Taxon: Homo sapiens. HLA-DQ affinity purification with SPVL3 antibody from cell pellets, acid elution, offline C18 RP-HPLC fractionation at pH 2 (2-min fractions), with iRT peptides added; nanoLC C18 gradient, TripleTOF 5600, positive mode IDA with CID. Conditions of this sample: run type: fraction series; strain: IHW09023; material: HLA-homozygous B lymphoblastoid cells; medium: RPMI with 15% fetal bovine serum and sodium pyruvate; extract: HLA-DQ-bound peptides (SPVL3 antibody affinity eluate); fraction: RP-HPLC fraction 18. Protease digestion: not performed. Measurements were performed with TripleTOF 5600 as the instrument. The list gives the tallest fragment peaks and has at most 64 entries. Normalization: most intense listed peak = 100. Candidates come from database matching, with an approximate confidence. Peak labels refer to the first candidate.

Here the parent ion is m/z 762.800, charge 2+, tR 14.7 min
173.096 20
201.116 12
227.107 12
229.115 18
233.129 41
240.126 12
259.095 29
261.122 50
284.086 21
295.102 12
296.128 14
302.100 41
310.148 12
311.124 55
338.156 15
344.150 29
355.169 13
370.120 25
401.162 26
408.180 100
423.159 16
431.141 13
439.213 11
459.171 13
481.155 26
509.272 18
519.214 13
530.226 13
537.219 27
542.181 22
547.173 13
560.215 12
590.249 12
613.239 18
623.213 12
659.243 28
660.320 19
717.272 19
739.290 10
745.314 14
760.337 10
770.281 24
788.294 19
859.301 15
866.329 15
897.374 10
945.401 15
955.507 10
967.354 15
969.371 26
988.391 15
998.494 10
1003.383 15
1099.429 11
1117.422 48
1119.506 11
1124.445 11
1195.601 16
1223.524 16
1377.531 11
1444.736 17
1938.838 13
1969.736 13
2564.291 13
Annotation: 311.124 [y2 +YE] | 408.180 [y3 +P] | 537.219 [y4 +E] | 866.329 [y7 +EAE] | 1124.445 [y9 +EE] | 1223.524 [y10 +V] | 302.100 [b3 +GDE] | 401.162 [b4 +V] | 530.226 [b5 +E] | 659.243 [b6 +E] | 788.294 [b7 +E] | 859.301 [b8 +A] | 988.391 [b9 +E] | 1117.422 [b10 +E] | 1377.531 [b12 +PY] | 519.214 [y4-H2O] | 284.086 [b3-H2O] | 770.281 [b7-H2O] | 1099.429 [b10-H2O] | 227.107 [internal EP] | 229.115 [internal EV] | 233.129 [internal PY-CO] | 259.095 [internal EE] | 261.122 [internal PY] | 344.150 [internal DEV] | 459.171 [internal EEEA]
Match: GDEVEEEAEEPYE
Posterior probability: 0.99
Runners-up: n/a
Modified residues: none
Elemental formula: C63H89N13O31
Monoisotopic mass: 1523.5787 Da
Matched intensity: 55%
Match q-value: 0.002
Source protein: Amyloid-beta precursor protein (APP, P05067)
Protein positions: 251-263
Protein's organism: Homo sapiens
Order taken from the database: G1-E3